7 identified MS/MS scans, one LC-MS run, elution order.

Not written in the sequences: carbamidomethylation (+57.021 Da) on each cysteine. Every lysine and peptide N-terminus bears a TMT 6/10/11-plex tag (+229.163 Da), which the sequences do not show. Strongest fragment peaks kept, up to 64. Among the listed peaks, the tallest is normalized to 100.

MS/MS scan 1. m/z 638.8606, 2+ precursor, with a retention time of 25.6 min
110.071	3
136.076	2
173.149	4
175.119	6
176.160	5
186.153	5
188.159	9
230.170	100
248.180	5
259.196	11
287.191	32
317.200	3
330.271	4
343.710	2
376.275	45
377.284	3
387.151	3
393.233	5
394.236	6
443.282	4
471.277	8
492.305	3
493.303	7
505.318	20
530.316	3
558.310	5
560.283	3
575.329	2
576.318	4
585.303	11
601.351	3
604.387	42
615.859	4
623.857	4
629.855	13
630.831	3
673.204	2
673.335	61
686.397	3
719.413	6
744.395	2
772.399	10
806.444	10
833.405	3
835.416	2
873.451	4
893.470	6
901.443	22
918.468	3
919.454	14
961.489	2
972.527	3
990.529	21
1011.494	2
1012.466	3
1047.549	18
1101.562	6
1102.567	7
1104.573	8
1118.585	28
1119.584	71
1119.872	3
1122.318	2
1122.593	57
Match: GPSSDVEK
Confidence: 99%
Mass error: -0.8 ppm; Observed mass: 1275.707 Da
Interpreted peaks: 230.17 (whole tag), 259.20 (a1+), 287.19 (b1+), 376.28 (y1+), 387.15 (internal-PSSD), 443.28 (a3+), 471.28 (b3+), 505.32 (y2+), 530.32 (a4+), 558.31 (b4+), 604.39 (y3+), 629.86 (precursor-H2O++), 673.34 (b5+), 719.41 (y4+), 772.40 (b6+), 806.44 (y5+), 873.45 (a7+), 893.47 (y6+), 901.44 (b7+), 972.53 (y7-H2O+), 990.53 (y7+)

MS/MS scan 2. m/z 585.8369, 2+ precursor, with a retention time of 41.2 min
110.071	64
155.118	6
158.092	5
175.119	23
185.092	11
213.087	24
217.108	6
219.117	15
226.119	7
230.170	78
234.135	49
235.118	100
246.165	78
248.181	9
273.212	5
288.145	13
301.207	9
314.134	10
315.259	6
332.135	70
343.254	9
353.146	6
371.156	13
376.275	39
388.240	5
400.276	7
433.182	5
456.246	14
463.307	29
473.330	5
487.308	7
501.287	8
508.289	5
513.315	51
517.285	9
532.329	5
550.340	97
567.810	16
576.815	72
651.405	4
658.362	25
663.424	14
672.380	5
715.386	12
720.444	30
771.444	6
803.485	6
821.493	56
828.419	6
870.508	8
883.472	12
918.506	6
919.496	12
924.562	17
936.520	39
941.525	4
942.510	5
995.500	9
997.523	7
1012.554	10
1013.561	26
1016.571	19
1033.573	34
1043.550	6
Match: LAEDGPAIR
Confidence: 90%
Mass error: -1.3 ppm; Observed mass: 1169.659 Da
Interpreted peaks: 158.09 (y1-NH3+), 175.12 (y1+), 230.17 (whole tag), 315.26 (a1+), 343.25 (b1+), 513.32 (y5+), 658.36 (b4+), 715.39 (b5+), 828.42 (y8+), 883.47 (b7+)

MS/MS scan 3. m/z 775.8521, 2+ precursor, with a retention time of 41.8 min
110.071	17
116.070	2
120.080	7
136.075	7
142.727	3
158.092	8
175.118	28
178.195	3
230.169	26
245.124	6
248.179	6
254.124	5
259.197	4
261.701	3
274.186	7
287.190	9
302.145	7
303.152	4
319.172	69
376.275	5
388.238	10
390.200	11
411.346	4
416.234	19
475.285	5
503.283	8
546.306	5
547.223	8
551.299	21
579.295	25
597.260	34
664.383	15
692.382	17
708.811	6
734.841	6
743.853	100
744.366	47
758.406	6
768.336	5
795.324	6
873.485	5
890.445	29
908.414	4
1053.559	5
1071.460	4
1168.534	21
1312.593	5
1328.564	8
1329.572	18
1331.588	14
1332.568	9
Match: GEYLM[+15.9949]DYDGSR
Confidence: 99%
Mass error: -1.6 ppm; Observed mass: 1549.690 Da
Interpreted peaks: 136.08 (Y immonium), 158.09 (y1-NH3+), 175.12 (y1+), 230.17 (whole tag), 245.12 (y2-NH3+), 259.20 (a1+), 287.19 (b1+), 302.15 (y3-NH3+), 319.17 (y3+), 388.24 (a2+), 416.23 (b2+), 551.30 (a3+), 579.30 (b3+), 597.26 (y5+), 664.38 (a4+), 692.38 (b4+), 743.85 (precursor-CH4SO++), 795.32 (y7-CH4SO+), 890.45 (b6-CH4SO+), 1168.53 (b8-CH4SO+)

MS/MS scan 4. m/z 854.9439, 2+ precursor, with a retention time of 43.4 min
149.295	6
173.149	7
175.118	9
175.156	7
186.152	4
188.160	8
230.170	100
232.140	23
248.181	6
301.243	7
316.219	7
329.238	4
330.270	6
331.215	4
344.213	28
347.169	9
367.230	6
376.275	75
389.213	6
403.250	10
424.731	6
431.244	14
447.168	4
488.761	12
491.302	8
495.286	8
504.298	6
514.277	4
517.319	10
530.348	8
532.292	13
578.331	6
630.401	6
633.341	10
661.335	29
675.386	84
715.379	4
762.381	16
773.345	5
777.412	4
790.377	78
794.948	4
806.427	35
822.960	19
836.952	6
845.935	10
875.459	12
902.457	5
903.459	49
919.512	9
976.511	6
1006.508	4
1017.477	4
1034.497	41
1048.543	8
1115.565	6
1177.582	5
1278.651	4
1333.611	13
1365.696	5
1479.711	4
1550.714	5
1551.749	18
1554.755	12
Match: NSTEEIMPSDK
Confidence: 99%
Mass error: -1.3 ppm; From protein: PHD finger protein 14 (Phf14, Q9D4H9); Species: Mus musculus; Observed mass: 1707.873 Da
Interpreted peaks: 230.17 (whole tag), 316.22 (a1+), 344.21 (b1+), 376.28 (y1+), 403.25 (a2+), 431.24 (b2+), 447.17 (internal-STEE), 491.30 (y2+), 504.30 (a3+), 514.28 (b3-H2O+), 532.29 (b3+), 578.33 (y3+), 633.34 (a4+), 661.34 (b4+), 675.39 (y4+), 762.38 (a5+), 773.35 (b5-NH3+), 790.38 (b5+), 806.43 (y5+), 845.94 (precursor-H2O++), 903.46 (b6+), 919.51 (y6+), 1006.51 (a7+), 1017.48 (b7-NH3+), 1034.50 (b7+), 1048.54 (y7+), 1278.65 (y9+), 1333.61 (b10+)

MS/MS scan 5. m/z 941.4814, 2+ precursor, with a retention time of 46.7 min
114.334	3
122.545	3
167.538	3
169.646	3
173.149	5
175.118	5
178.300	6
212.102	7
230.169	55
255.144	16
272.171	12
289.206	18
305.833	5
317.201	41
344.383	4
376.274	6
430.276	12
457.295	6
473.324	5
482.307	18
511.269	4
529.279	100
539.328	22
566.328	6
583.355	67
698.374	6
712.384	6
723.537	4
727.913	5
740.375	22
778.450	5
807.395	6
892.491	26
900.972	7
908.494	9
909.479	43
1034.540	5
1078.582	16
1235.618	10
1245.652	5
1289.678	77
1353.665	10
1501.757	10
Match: SPDPNPVM[+15.9949]TDTPIPR
Confidence: 99%
Mass error: -1.2 ppm; From protein: Neogenin (Neo1, P97798); Species: Mus musculus; Observed mass: 1880.948 Da
Interpreted peaks: 175.12 (y1+), 212.10 (internal-PN), 230.17 (whole tag), 255.14 (y2-NH3+), 272.17 (y2+), 289.21 (a1+), 317.20 (b1+), 482.31 (y4+), 511.27 (b3-H2O+), 529.28 (b3+), 566.33 (y5-NH3+), 583.36 (y5+), 698.37 (y6+), 712.38 (a5+), 740.38 (b5+), 909.48 (precursor-CH4SO++), 1078.58 (y10-CH4SO+), 1289.68 (y12-CH4SO+), 1501.76 (y14-CH4SO+)

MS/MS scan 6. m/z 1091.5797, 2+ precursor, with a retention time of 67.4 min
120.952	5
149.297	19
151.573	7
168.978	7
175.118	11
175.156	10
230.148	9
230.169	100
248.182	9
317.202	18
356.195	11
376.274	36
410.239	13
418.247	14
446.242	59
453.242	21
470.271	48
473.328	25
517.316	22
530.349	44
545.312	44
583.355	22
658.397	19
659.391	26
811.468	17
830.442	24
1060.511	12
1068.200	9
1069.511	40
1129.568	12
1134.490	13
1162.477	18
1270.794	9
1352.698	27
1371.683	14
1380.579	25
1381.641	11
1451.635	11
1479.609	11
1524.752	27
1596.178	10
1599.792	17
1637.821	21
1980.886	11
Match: SEVIGDGNQIEVEIPPTR
Confidence: 99%
Mass error: -1.5 ppm; From protein: Phenylalanine--tRNA ligase beta subunit (Farsb, Q9WUA2); Species: Mus musculus; Observed mass: 2181.145 Da
Interpreted peaks: 175.12 (y1+), 230.17 (whole tag), 317.20 (b1+), 356.20 (y3-NH3+), 418.25 (a2+), 446.24 (b2+), 453.24 (y4-NH3+), 470.27 (y4+), 517.32 (a3+), 545.31 (b3+), 583.36 (y5+), 658.40 (b4+), 811.47 (y7+), 830.44 (b6+), 1129.57 (b9+), 1352.70 (y12+), 1371.68 (b11+), 1524.75 (y14+), 1599.79 (b13+), 1637.82 (y15+)

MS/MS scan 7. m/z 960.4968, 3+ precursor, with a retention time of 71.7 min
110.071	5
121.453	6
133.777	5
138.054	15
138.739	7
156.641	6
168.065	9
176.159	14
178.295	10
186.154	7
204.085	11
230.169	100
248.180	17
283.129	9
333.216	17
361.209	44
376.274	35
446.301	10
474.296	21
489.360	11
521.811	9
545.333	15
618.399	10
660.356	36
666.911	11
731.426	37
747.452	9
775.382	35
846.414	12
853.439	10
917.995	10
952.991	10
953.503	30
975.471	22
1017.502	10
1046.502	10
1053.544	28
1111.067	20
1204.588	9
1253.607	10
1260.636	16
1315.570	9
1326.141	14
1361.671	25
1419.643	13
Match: MLADDAEAGAEDEKEVEELK
Confidence: 99%
Mass error: -1.4 ppm; Observed mass: 2878.469 Da
Interpreted peaks: 230.17 (whole tag), 333.22 (a1+), 361.21 (b1+), 376.27 (y1+), 446.30 (a2+), 474.30 (b2+), 489.36 (y2+), 545.33 (b3+), 618.40 (y3+), 660.36 (b4+), 666.91 (y7++), 731.43 (y8++), 747.45 (y4+), 775.38 (b5+), 846.41 (b6+), 975.47 (b7+), 1017.50 (b15++), 1046.50 (b8+)

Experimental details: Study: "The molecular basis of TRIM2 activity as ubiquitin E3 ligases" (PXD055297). Species listed for the study: Homo sapiens and Mus musculus. Sample conditions: method: TMT isobaric labelling, high pH reversed-phase fractionation, nanoLC-MS/MS DDA; fraction: fraction 7. The protease used was trypsin. Method used for fragmentation: HCD.